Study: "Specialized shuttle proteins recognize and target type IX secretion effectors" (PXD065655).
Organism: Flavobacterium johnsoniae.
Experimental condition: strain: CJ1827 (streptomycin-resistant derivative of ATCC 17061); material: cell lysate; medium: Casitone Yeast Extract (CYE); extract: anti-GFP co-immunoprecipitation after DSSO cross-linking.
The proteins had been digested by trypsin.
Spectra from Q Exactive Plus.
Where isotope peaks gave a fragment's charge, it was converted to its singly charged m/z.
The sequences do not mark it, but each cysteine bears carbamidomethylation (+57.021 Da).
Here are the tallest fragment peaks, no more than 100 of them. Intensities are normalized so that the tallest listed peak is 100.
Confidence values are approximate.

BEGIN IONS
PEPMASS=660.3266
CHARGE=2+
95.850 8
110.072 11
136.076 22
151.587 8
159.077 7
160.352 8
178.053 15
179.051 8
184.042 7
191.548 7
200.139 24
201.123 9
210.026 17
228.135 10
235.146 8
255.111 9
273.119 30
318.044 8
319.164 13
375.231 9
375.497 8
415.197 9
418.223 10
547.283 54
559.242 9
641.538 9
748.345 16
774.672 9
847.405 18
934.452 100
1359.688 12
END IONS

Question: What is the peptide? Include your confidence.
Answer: {"GTNISVNTDVDGK": "confident"}

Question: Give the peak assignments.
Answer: b2+ at 159.077, internal NI-CO at 200.139, internal IS at 201.123, internal NI at 228.135, b3-H2O+ at 255.111, b3+ at 273.119, y3+ at 319.164, y4+ at 418.223, y7+ at 748.345, y8+ at 847.405, y9+ at 934.452

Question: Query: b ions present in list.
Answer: b2 and b3.